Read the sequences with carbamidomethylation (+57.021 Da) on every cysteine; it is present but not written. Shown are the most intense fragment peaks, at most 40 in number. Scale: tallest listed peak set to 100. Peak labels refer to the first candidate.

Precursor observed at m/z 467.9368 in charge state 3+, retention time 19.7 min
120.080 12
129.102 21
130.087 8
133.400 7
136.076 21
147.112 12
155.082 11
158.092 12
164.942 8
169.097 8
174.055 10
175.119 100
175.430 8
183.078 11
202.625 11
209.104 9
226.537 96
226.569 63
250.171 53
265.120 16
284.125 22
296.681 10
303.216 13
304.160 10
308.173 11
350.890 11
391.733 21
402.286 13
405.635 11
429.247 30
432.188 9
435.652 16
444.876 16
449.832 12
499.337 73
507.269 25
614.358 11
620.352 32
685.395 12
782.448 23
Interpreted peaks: y1 175.12, y2 303.22, y3 402.29, y4 499.34, y4++ 250.17, y5 614.36, y6 685.40, y7 782.45, y7++ 391.73, b3 308.17, b5 507.27, b6 620.35, y1-NH3 158.09, internal PA 169.10, internal AH 209.10, internal PAD 284.13
Possible sequences: {"VAHAQLPADPVKR": "99%"}
Modifications: none | Monoisotopic mass: 1400.7888 Da | Matched intensity: 50% | Backbone bonds with an ion: 9 of 12 | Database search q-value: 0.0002 | Protein: Acyl-CoA dehydrogenase NM domain-like protein (FOMPIDRAFT_1022729, S8FX83) | Position in protein: 47-59 | Stretches of unproven order: V1-H3, A4-Q5

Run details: Source species: Fomitopsis pinicola. Digestion protease: trypsin. Instrument for these spectra: Orbitrap Exploris 480.